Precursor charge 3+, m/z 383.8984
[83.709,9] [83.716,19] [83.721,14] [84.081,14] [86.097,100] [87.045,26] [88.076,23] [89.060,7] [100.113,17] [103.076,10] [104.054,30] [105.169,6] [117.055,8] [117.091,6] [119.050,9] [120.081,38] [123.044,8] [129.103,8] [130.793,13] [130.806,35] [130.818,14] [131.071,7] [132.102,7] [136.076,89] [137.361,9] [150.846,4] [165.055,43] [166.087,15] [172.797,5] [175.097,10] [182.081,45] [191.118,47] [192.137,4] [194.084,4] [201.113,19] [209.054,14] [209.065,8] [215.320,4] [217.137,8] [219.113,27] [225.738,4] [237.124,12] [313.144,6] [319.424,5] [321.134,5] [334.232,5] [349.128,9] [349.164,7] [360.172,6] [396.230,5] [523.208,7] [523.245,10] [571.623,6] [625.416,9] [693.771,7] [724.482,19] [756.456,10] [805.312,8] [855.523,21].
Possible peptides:
1) KQRVIVMLY (almost certain)
PTMs: none; Precursor mass error: -0.5 ppm; Share of listed intensity explained: 39%; Backbone bonds with an ion: 4 of 8; Protein's organism: Homo sapiens; Stretches of unproven order: K1-I5
Assignments:
- y(1), 182.081
- b(5), 625.416
- b(6), 724.482
- b(7), 855.523
- b(2)-H2O++, 120.081
- b(3)-NH3, 396.230
- imm(K-NH3), 84.081
- imm(L/I), 86.097
- imm(M), 104.054
- imm(Y), 136.076

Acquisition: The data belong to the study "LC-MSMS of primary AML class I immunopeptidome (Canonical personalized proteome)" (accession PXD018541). The sample analysed here came from Homo sapiens. The sample: material: leukemic blasts; clinical group: acute myeloid leukemia; extract: MHC class I peptides. Enzyme: none (no digestion step). The mass spectrometer used for acquisition was Q Exactive HF.